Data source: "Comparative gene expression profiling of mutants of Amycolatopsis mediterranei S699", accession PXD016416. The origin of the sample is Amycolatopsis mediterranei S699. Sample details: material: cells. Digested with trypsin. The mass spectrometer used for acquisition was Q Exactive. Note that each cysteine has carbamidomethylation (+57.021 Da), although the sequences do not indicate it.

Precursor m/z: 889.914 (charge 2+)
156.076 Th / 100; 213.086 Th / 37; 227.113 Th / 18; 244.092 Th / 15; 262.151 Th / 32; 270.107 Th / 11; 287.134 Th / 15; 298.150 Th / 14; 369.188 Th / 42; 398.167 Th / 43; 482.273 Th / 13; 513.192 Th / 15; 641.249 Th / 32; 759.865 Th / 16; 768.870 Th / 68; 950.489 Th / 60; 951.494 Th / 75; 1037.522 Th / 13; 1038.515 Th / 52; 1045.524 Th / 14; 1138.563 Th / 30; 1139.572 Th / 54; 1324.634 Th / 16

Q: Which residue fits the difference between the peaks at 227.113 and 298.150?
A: Measured gap 71.037 versus residue mass 71.037: a match to alanine (A).

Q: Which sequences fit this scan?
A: AGDPDGQTSPEELIAAAH, probability 99%

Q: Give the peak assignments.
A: y1 +H at 156.076, y2 +A at 227.113, y3 +A at 298.150, y4 +A at 369.188, y5 +I at 482.273, y9 at 950.489, y10 +S at 1037.522, y11 +T at 1138.563, b3 +AGD at 244.092, b6 +PDG at 513.192, b7 +Q at 641.249, int(DP) at 213.086, int(GDP) at 270.107, int(GQT) at 287.134, int(PDGQ) at 398.167

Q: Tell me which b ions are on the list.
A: b3, b6 and b7.

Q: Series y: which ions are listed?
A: y1, y2, y3, y4, y5, y9, y10 and y11.

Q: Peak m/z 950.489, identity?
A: m/z 950.489 is identified as y9, representing the last 9 residues (PEELIAAAH), charge 1+.

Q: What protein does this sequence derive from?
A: Osmotically inducible protein OsmC (RAM_14980, A0A9R0U868), residues 39 to 56.